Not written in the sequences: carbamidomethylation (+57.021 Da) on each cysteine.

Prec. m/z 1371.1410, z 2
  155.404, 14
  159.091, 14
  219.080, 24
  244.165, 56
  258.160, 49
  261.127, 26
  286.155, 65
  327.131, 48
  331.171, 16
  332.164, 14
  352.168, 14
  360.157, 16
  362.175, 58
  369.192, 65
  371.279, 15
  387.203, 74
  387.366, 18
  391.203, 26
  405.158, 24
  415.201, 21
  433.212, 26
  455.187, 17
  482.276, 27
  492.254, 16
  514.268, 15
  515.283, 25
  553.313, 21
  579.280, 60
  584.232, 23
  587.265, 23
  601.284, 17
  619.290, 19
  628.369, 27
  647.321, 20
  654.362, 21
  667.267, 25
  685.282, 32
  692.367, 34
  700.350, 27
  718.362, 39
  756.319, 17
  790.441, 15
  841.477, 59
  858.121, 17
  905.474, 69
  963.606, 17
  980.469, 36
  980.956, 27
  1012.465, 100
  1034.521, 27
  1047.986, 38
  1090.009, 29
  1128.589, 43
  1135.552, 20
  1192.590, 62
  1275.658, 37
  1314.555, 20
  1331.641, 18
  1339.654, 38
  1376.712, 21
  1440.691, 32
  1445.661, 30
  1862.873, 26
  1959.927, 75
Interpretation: WVTIM(+15.99)APGGDQETFGTEGGVLSTM(+15.99)PK (firm, 99%)
Molecular formula: C119H185N29O41S2
Theoretical neutral mass: 2740.2724 Da
Mass error: -1.8 ppm
Matched intensity: 76%
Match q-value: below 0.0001
Order not fixed by the main ion series: W1-V2, I4-M5, P7-E12, G18-V20, P25-K26
What each peak is: 244.17 [y2] | 391.20 [y3] | 492.25 [y4] | 579.28 [y5] | 692.37 [y6] | 905.47 [y9] | 1034.52 [y10] | 1135.55 [y11] | 1192.59 [y12] | 1339.65 [y13] | 1440.69 [y14] | 1012.47 [y20++] | 1047.99 [y21++] | 286.16 [b2] | 387.20 [b3] | 647.32 [b5] | 718.36 [b6] | 515.28 [y5-CH4SO] | 628.37 [y6-CH4SO] | 841.48 [y9-CH4SO] | 1128.59 [y12-CH4SO] | 1275.66 [y13-CH4SO] | 1376.71 [y14-CH4SO] | 1862.87 [y19-CH4SO] | 1959.93 [y20-CH4SO] | 980.47 [y20-CH4SO++] | 369.19 [b3-H2O] | 482.28 [b4-H2O] | 654.36 [b6-CH4SO] | 700.35 [b6-H2O] | 258.16 [a2] | 219.08 [internal M(+15.99)A] | 261.13 [internal IM(+15.99)] | 327.13 [internal PGGD] | 332.16 [internal IM(+15.99)A] | 362.18 [internal TIM(+15.99)] | 433.21 [internal TIM(+15.99)A] | 455.19 [internal PGGDQ] | 584.23 [internal PGGDQE] | 159.09 [immonium W]

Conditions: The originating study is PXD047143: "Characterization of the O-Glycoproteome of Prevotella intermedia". The material is from Prevotella intermedia ATCC 25611 = DSM 20706. Recorded for this sample: strain: ATCC 25611. The proteins were cleaved with trypsin. MS/MS acquired on Orbitrap Fusion Lumos.